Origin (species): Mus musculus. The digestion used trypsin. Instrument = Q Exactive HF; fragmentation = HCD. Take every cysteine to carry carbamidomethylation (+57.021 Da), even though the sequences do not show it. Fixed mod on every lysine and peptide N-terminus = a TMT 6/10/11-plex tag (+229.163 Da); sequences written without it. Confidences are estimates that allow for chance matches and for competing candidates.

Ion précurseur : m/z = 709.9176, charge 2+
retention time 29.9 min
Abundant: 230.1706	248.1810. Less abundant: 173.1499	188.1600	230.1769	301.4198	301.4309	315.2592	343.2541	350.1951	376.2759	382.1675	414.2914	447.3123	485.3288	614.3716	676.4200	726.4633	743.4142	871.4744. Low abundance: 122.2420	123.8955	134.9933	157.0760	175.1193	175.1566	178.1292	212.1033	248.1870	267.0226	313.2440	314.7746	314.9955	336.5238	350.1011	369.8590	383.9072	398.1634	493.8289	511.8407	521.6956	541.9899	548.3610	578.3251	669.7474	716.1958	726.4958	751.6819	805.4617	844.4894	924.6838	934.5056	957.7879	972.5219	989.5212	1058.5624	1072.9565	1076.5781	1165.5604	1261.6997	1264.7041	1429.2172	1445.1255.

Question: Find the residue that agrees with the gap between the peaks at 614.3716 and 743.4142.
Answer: The step is 129.0426; glutamate (E) has residue mass 129.0426 and matches it.

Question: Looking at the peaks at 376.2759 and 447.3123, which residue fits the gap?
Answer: Here the gap is 71.0364, a match for alanine (A) with its residue mass of 71.0371.

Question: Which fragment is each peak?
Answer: 376.2759 (y1 +K), 447.3123 (y2 +A), 548.3610 (y3 +T), 676.4200 (y4 +Q), 805.4617 (y5 +E), 934.5056 (y6 +E), 1076.5781 (y8 +AA), 343.2541 (b1 +I), 414.2914 (b2 +A), 485.3288 (b3 +A), 614.3716 (b4 +E), 743.4142 (b5 +E), 871.4744 (b6 +Q), 972.5219 (b7 +T), 1058.5624 (y8-18), 315.2592 (a1), 230.1706 (whole tag)

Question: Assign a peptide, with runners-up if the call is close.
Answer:
- IAAEEQTAK (99%)

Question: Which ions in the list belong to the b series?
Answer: b1, b2, b3, b4, b5, b6 and b7.

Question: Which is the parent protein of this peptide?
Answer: PRKR-interacting protein 1 (Prkrip1, Q9CWV6), residues 118 to 126.